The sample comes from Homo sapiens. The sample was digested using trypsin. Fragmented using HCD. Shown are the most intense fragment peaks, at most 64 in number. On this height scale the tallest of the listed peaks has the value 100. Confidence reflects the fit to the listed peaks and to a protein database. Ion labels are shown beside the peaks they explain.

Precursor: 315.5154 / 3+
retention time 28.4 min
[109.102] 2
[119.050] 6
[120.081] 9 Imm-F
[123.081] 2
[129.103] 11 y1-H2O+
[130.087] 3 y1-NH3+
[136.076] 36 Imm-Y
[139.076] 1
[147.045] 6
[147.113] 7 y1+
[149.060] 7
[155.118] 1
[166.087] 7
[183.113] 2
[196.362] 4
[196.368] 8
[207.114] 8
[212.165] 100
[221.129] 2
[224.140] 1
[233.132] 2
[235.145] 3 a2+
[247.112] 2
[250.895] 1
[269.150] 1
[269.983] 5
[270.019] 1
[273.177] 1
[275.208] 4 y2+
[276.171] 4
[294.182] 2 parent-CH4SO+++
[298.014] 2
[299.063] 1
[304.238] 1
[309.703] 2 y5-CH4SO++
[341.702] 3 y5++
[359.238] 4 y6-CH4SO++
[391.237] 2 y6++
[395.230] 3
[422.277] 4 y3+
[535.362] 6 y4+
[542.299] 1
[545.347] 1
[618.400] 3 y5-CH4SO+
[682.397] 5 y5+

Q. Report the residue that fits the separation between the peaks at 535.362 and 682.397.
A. They sit 147.035 apart, and that matches methionine (M) with oxidation (residue mass 147.035).

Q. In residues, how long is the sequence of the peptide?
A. Residues: 7.

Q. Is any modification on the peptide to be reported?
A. Yes, it carries oxidation on M3.

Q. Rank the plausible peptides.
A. YVM(ox)IFKK
Posterior probability: 0.99
Lower-ranked matches: nothing close

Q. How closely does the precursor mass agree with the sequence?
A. Compared with the calculated m/z (315.5140), the error amounts to +4.5 ppm.

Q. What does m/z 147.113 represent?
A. The peak at m/z 147.113 is the ion y1+, which here means the last residue (K), charge 1+.